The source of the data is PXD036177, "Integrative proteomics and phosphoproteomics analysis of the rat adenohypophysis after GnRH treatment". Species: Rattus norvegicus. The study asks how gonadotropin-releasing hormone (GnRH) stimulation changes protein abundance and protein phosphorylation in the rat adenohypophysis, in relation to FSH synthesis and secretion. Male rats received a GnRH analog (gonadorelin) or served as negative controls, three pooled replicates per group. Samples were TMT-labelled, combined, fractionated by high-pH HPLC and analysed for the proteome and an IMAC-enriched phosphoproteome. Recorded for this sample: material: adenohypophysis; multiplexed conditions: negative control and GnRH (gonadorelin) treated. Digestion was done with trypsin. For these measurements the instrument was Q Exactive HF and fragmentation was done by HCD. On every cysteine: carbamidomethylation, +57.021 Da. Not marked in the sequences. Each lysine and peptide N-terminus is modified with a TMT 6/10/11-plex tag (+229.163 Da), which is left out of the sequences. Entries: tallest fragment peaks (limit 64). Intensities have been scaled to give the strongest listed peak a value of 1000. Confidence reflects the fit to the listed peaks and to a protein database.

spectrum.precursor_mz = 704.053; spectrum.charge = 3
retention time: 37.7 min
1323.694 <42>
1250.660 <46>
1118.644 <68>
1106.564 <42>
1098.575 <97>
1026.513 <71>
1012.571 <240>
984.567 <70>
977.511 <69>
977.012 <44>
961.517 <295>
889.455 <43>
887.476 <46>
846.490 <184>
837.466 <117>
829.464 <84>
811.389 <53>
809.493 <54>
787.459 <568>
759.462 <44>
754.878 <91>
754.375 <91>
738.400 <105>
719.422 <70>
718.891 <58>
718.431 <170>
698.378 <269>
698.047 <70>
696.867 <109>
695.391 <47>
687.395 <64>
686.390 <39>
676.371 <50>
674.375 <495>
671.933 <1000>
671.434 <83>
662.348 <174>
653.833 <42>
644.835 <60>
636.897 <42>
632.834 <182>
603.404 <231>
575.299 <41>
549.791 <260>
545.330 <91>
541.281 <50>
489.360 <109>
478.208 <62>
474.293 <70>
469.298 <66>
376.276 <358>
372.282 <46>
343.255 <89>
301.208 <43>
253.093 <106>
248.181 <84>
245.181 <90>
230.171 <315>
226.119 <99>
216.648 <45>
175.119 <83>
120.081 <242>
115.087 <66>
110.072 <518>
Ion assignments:
ion	m/z
b5	787.459
H immonium	110.072
b4	674.375
y1	376.276
tag ion	230.171
y6	961.517
parent-NH3^3+	698.378
y7^2+	549.791
b7	1012.571
y3	603.404
y5	846.490
b9^2+	632.834
y9^2+	662.348
y4	718.431
b10^2+	696.867
y2	489.360
int. HD	253.093
int. PQ	226.119
y7	1098.575
b11^2+ iso1	754.878
b3	545.330
b11^2+	754.375
y2^2+	245.181
b1	343.255
y5-NH3	829.464
parent-H2O^3+	698.047
b2	474.293
int. PQHD	478.208
y10^2+	718.891
y7-NH3^2+	541.281
a5	759.462
y9-NH3^2+	653.833
y9	1323.694
Interpretation: LMAELPQHDQDNLK [99%]
Modified residues: only the fixed ones | Calculated mass: 2109.1294 Da | Cleavages seen: 12 of 13 | Order taken from the database: P6-Q7